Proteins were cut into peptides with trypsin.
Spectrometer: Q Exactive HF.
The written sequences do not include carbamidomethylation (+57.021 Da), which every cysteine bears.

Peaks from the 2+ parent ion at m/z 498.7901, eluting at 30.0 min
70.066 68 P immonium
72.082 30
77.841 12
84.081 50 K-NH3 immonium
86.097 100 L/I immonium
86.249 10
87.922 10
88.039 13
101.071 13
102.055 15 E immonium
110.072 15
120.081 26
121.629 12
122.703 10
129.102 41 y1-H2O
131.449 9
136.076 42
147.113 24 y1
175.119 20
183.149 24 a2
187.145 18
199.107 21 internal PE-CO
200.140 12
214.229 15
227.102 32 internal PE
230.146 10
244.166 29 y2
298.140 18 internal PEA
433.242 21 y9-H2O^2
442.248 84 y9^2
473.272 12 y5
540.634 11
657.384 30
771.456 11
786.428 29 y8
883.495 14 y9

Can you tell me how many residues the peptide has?
10 residues.

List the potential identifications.
LPEALAASPK [0.99]

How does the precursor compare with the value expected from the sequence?
The deviation from the calculated m/z of 498.7898 is +0.5 ppm.

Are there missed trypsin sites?
Missed cleavages: none.

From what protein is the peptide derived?
Uncharacterized protein (ASPBRDRAFT_341015, A0A1L9U753), residues 148 to 157.